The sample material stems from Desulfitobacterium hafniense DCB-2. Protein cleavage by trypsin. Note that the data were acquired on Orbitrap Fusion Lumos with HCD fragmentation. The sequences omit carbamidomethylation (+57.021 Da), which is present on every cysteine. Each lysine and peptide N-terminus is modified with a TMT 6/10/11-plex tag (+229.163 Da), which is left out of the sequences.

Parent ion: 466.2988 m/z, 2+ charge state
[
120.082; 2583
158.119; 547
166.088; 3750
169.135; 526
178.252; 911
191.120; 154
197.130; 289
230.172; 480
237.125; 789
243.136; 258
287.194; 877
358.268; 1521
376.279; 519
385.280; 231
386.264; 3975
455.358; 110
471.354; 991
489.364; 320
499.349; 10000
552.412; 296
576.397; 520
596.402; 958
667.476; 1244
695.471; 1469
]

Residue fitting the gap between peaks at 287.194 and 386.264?
The match is valine (V): gap 99.070, residue mass 99.068.

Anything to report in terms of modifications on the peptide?
No, there is none to report.

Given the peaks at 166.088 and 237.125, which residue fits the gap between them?
The spacing comes out at 71.037. That corresponds to alanine (A), residue mass 71.037.

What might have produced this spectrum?
  GVLPVAF	99%

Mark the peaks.
y1 (166.09) | y2 (237.13) | b1 (287.19) | b2 (386.26) | b3 (499.35) | b4 (596.40) | b5 (695.47) | a2 (358.27) | a3 (471.35) | a5 (667.48) | internal PV-CO (169.14) | internal PV (197.13) | imm. F (120.08) | whole tag (230.17)

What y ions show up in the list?
y1 and y2.

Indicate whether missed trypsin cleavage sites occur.
No missed cleavages.

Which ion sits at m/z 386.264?
The ion b2 accounts for m/z 386.264: the first 2 residues (GV), charge 1+.